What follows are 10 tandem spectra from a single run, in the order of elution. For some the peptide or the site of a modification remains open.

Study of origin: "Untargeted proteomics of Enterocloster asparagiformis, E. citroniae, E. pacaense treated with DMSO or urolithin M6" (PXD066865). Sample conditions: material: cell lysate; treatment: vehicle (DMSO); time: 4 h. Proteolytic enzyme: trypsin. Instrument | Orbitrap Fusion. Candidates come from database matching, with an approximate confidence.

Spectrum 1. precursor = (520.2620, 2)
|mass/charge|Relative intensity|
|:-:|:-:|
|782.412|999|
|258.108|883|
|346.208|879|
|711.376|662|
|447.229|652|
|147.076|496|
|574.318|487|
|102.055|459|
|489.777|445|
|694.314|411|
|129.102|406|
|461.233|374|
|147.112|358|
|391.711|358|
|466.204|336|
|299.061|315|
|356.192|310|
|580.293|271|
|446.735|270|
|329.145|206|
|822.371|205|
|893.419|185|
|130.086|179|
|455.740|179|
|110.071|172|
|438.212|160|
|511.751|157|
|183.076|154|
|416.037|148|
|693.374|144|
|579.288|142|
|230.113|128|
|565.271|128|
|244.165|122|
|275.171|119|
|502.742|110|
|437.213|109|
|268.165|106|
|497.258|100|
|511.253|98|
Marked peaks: y1 +K = 147.112, y3 +QA = 346.208, y5 +VE = 574.318, b5 = 466.204, b6 +V = 565.271, b7 +E = 694.314, b8 +Q = 822.371, y1-18 = 129.102, y1-17 = 130.086, precursor-18^2+ = 511.253, precursor-17^2+ = 511.751, EQA internal = 329.145, immonium E = 102.055, immonium H = 110.071
Candidate sequences:
* HPSSGVEQAK (prob. 70%)

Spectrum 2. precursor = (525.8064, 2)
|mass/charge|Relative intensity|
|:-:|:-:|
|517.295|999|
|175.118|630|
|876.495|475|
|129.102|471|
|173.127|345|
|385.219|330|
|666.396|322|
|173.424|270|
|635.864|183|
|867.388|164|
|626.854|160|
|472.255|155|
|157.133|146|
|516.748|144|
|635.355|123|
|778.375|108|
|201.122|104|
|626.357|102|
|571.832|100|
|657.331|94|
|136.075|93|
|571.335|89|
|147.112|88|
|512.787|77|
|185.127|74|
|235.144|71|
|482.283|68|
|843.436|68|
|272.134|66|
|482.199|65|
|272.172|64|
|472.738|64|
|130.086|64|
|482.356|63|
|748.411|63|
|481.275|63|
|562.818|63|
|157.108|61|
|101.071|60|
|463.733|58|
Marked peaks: y1 +R = 175.118, y5 = 666.396, b3 +RID = 385.219, b4 +S = 472.255, b6 +LY = 748.411, b7 +K = 876.495, y1-18 = 157.108, precursor-17^2+ = 517.295, SL-28 internal = 173.127, SL internal = 201.122, immonium Y = 136.075
Candidate sequences:
* RIDSLYKR (prob. 25%)

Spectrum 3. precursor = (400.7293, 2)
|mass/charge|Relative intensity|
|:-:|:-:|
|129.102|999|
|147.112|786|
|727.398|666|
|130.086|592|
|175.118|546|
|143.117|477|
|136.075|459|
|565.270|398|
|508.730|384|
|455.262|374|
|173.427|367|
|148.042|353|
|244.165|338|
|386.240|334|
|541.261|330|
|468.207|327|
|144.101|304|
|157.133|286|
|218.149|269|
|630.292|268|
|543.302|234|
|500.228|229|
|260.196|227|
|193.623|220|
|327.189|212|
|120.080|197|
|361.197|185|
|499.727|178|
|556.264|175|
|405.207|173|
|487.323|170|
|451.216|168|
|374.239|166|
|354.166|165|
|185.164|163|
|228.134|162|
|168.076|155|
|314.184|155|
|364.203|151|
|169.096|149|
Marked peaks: -
Candidate sequences: unassigned

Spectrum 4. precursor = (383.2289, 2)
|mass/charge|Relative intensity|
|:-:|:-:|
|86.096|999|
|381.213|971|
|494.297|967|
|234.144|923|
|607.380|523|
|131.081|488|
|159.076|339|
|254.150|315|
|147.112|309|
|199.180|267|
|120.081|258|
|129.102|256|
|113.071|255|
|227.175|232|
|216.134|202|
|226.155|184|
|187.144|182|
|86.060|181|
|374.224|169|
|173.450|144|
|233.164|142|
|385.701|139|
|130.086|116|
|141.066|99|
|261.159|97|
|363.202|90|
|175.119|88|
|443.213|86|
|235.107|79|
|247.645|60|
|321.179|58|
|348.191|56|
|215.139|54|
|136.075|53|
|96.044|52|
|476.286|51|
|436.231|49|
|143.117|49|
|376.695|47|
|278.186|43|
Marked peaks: y1 +K = 147.112, y2 +S = 234.144, y3 +F = 381.213, y4 +L = 494.297, y5 +I = 607.380, b2 +GT = 159.076, y1-18 = 129.102, y1-17 = 130.086, y2-18 = 216.134, y3-18 = 363.202, y4-18 = 476.286, b2-18 = 141.066, b3-18 = 254.150, a2 = 131.081, precursor-18^2+ = 374.224, TI-28 internal = 187.144, IL-28 internal = 199.180, TI internal = 215.139, IL internal = 227.175, LF-28 internal = 233.164, FS internal = 235.107, LF internal = 261.159, LFS internal = 348.191, immonium L/I = 86.096, immonium F = 120.081
Candidate sequences:
* GTILFSK (prob. 95%)

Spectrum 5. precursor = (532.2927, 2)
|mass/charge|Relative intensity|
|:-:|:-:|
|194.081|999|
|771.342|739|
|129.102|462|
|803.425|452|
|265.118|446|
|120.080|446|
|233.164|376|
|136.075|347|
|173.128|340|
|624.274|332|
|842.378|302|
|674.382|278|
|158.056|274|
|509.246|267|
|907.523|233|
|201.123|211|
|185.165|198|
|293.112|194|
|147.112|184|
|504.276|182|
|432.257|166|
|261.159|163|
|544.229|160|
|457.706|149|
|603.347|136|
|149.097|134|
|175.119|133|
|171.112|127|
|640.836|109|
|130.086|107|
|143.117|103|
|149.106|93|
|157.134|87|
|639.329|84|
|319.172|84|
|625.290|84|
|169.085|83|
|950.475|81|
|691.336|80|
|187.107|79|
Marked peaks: y1 +R = 175.119, y4 +EVT = 504.276, y5 +V = 603.347, y6 +A = 674.382, y7 +E = 803.425, b2 +LF = 261.159, a2 = 233.164, immonium F = 120.080
Candidate sequences:
* LFEAVEVTR (prob. 90%)

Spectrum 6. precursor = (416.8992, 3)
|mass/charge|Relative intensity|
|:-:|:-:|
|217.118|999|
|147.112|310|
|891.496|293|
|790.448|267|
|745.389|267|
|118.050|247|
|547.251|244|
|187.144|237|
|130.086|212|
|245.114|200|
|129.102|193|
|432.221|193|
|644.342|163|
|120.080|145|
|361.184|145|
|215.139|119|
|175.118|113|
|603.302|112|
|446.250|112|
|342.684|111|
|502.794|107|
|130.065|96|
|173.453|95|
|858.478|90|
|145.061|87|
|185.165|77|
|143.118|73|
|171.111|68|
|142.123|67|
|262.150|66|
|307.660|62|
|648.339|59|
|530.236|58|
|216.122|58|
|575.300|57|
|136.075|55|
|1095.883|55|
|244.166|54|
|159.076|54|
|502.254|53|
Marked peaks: -
Candidate sequences: no peptide assigned

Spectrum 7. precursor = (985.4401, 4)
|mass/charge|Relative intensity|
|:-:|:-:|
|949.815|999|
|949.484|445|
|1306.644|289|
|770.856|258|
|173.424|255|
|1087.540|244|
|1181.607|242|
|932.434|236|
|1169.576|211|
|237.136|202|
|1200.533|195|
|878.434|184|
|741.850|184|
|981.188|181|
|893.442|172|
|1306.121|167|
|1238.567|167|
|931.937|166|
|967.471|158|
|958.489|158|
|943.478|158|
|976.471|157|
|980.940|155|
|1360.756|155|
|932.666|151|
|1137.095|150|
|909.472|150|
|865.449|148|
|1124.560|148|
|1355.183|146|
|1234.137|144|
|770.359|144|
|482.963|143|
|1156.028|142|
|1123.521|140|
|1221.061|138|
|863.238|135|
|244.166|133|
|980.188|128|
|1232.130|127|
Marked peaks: -
Candidate sequences: unassigned

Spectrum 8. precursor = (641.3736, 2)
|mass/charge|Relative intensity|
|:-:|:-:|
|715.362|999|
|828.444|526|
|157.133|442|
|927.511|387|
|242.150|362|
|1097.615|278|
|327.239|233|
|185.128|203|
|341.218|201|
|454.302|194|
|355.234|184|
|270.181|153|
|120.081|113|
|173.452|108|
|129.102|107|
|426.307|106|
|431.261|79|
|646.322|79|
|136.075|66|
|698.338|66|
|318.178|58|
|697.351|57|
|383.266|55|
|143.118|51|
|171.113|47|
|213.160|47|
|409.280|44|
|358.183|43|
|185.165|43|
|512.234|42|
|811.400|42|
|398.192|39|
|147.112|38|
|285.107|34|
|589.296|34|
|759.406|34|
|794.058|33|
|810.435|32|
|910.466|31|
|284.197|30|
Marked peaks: y1 +K = 147.112, y7 = 715.362, y7^2+ = 358.183, y8 +L = 828.444, b2 +QI = 242.150, b3 +V = 341.218, b4 +L = 454.302, y1-18 = 129.102, y7-18 = 697.351, y7-17 = 698.338, y8-18 = 810.435, a4 = 426.307, IV-28 internal = 185.165, IV internal = 213.160
Candidate sequences:
* QIVLLHTAAGMK (prob. 40%)

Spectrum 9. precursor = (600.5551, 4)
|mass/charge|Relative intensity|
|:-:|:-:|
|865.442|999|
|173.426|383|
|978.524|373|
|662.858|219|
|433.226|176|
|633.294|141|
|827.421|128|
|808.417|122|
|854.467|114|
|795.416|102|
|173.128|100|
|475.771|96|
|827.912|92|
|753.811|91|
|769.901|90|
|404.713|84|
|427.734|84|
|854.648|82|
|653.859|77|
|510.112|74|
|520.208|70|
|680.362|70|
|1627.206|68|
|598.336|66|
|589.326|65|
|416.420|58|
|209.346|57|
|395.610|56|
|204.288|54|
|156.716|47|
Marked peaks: y7 = 854.467, y7^2+ = 427.734, y10^2+ +EIV = 598.336, y11^2+ +E = 662.858, y13^2+ +DV = 769.901, y14^2+ +D = 827.421, b5 = 520.208, b6 +L = 633.294, y10-18^2+ = 589.326, y11-18^2+ = 653.859, y14-64^2+ = 795.416
Candidate sequences:
* M(ox)IDSGLLDDVEEIVGM(ox)HLRPK (prob. 90%)

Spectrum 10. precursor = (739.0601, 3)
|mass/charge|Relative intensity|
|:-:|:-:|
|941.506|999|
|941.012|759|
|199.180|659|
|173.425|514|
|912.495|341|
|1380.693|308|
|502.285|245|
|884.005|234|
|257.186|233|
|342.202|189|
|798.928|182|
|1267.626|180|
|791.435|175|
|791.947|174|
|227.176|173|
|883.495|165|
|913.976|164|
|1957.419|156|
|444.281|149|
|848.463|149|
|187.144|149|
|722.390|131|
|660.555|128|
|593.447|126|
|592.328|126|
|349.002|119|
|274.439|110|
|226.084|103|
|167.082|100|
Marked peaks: -
Candidate sequences: unidentified